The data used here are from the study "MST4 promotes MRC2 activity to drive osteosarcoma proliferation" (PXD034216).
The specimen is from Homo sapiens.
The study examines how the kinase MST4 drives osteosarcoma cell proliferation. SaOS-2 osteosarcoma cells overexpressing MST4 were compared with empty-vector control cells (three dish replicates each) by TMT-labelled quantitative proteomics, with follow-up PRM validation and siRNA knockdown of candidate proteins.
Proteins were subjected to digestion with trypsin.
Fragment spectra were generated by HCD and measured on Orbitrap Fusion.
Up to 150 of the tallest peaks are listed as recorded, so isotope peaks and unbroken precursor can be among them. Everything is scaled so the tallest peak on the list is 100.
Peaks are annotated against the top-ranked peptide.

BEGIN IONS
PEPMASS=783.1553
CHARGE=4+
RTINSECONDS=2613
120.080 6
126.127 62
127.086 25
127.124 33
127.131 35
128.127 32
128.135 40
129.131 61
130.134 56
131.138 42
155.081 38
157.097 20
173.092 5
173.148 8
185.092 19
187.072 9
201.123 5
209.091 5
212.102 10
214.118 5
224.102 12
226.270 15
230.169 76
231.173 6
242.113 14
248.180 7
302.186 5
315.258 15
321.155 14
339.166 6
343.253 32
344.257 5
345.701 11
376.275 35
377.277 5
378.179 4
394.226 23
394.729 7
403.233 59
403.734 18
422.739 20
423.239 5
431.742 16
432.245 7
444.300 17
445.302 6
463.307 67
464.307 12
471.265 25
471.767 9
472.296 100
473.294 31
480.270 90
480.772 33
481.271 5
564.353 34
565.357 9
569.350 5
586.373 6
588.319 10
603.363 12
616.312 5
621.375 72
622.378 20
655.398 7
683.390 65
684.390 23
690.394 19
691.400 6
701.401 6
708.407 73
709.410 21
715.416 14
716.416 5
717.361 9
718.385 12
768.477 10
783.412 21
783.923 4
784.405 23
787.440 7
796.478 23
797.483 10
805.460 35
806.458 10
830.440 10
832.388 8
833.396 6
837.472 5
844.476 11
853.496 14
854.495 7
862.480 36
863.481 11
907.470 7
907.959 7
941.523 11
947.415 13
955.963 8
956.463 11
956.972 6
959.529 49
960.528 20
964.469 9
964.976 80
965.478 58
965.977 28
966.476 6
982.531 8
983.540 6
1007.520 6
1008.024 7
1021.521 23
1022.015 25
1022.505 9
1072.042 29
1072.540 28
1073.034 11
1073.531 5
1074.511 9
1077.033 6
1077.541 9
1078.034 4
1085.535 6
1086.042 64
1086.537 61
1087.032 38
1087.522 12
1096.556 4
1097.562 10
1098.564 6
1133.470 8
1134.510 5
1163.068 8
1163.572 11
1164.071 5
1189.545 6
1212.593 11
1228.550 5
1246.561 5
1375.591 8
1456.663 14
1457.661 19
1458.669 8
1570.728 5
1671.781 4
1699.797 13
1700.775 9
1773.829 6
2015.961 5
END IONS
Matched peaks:
126.127 reporter
127.086 int PG-CO
127.124 reporter
127.131 reporter
128.127 reporter
128.135 reporter
129.131 reporter
130.134 reporter
131.138 reporter
155.081 int PG
157.097 int PS-CO
185.092 int PS
187.072 int GE
212.102 int PN
224.102 int GPS-H2O
230.169 tag ion
231.173 tag ion+i
242.113 int GPS
302.186 y4-H2O^2
315.258 a1
339.166 int PGPS
343.253 b1
344.257 b1+i
345.701 y5-H2O^2
376.275 y1
377.277 y1+i
394.226 y6-H2O^2
394.729 y6-H2O^2+i
403.233 y6^2
403.734 y6^2+i
422.739 y7-H2O^2
423.239 y7-H2O^2+i
431.742 y7^2
432.245 y7^2+i
444.300 a2
445.302 a2+i
463.307 y2
464.307 y2+i
471.265 y8-H2O^2
471.767 y8-H2O^2+i
472.296 b2
473.294 int DK(tmt)
480.270 y8^2
480.772 y8^2+i
481.271 y8^2+2i
564.353 y3
565.357 y3+i
569.350 b3
586.373 int K(tmt)DL
588.319 int DK(tmt)D
603.363 y4-H2O
621.375 y4
622.378 y4+i
655.398 a4
683.390 b4
684.390 b4+i
690.394 y5-H2O
691.400 y5-H2O+i
701.401 int DK(tmt)DL
708.407 y5
709.410 y5+i
715.416 int K(tmt)DLE
716.416 int K(tmt)DLE+i
717.361 int DEDK(tmt)
768.477 a5
796.478 b5
797.483 b5+i
805.460 y6
806.458 y6+i
837.472 y12^2
844.476 y7-H2O
853.496 b6
854.495 b6+i
862.480 y7
863.481 y7+i
907.470 b12^2
941.523 y8-H2O
955.963 b13-H2O^2
956.463 b13-NH3^2
956.972 b13-NH3^2+i
959.529 y8
960.528 y8+i
964.976 b13^2
965.478 b13^2+i
965.977 b13^2+2i
966.476 b13^2+3i
982.531 b7
983.540 b7+i
1021.521 b14^2
1022.015 b14^2+i
1077.033 b15-H2O^2
1077.541 b15-H2O^2+i
1078.034 b15-H2O^2+2i
1086.042 b15^2
1086.537 b15^2+i
1087.032 b15^2+2i
1097.562 b8
1098.564 b8+i
1163.068 b17^2
1163.572 b17^2+i
1164.071 b17^2+2i
1212.593 b9
1456.663 b11
1457.661 b11+i
1458.669 b11+2i
Best match: (tmt)-LEPNLGEDDEDK(tmt)DLEPGPSGTSK(tmt)
Assignment confidence: near certain
Modified residues: a TMT 6/10/11-plex tag on the N-terminus, a TMT 6/10/11-plex tag on K12 and a TMT 6/10/11-plex tag on K23
Chemical formula: C125[13C]12H220N29[15N]3O50
Calculated mass: 3128.5970 Da
Intensity explained: 86%
Bond coverage: 21 of 22
Source protein: Symplekin (SYMPK, Q92797)
Location: 362-384
Taxon: Homo sapiens
Order not fixed by the main ion series: E10-D11